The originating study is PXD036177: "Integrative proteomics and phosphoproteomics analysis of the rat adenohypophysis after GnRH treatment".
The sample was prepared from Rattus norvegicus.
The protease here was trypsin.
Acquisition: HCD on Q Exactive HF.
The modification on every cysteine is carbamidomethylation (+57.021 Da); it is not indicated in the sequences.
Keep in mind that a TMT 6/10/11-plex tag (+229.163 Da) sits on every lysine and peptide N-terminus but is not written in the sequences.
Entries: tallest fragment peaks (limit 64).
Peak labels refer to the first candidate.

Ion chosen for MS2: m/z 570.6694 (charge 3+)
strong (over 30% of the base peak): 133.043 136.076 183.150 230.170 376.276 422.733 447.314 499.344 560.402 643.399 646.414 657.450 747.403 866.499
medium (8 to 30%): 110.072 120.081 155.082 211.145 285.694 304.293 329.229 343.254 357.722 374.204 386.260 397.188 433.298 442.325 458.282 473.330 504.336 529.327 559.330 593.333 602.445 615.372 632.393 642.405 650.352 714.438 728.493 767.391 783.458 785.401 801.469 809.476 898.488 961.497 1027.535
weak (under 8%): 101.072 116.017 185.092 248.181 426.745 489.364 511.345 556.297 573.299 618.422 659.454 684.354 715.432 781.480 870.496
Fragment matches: y1 (376.276), y2 (473.330), y3^2 (285.694), b2 (556.297), b3 (684.354), b4 (785.401), b5 (898.488), b6 (1027.535), b4-H2O (767.391), a5 (870.496), immonium Q (101.072), immonium Y (136.076), cleaved tag (230.170)
Leading candidate: YYQTIEIPPK 99%
Mass error: +3.4 ppm | Intensity explained: 21% | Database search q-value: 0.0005 | Protein match: Complement C3 (C3, P01026) | Residues: 882-891 | Precursor neutral mass: 1708.986 Da
Probable second peptide in the scan: GVLFYGPPGCGK (3+, m/z 570.66): b2 (386.260), y2 (433.298), b3 (499.344), b4 (646.414), y4 (650.352), y5 (747.403), b5 (809.476), b6 (866.499)